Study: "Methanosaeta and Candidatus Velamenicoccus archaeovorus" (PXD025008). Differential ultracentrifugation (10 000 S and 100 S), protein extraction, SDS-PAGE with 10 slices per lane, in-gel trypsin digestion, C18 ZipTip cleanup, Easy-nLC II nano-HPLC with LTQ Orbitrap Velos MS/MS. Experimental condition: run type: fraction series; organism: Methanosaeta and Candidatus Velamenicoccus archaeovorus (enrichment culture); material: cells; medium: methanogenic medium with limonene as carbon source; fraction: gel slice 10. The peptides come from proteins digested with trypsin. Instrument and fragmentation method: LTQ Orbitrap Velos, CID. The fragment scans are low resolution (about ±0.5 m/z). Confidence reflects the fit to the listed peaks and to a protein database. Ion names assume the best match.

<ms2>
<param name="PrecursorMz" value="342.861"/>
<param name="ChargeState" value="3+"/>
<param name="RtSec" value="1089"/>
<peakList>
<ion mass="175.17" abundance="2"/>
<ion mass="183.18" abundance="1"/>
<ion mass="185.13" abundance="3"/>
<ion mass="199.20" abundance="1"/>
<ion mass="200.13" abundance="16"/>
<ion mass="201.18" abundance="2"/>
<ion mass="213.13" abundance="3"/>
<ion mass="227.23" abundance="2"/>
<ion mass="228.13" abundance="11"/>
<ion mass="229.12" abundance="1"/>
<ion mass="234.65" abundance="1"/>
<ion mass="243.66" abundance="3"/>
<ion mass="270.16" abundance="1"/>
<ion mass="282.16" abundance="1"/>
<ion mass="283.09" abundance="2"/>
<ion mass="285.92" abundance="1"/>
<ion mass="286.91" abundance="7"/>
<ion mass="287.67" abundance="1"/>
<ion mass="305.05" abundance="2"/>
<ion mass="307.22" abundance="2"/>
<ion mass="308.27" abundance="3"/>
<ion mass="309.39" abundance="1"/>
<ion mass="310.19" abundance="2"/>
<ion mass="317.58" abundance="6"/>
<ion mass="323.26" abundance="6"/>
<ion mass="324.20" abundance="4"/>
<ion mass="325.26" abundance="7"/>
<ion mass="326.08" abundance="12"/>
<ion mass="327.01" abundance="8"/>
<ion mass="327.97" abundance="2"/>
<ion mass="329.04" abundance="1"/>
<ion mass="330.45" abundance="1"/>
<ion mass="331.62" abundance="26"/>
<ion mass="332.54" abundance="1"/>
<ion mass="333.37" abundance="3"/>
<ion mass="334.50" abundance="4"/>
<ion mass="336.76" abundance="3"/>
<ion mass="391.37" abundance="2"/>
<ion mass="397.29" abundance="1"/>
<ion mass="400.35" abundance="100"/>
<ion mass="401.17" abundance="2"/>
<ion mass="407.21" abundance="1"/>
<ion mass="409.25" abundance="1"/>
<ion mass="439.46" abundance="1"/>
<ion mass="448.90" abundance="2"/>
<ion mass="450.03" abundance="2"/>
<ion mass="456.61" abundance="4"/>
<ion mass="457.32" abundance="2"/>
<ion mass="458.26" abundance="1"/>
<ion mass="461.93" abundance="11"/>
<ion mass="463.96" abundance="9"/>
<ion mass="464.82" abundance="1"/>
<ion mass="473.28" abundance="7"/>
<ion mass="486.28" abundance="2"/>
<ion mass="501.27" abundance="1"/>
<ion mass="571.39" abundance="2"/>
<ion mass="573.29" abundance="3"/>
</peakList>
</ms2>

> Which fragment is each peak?
y1 175.17
y4 486.28
y4++ 243.66
y5 573.29
y7++ 400.35
b2 228.13
b3-H2O 323.26
a2 or y3++ 200.13

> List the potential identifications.
NLILSSHSR
Certainty: confident

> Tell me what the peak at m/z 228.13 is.
Peak m/z 228.13 -> b2: the first 2 residues (NL), charge 1+.

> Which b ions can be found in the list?
b2.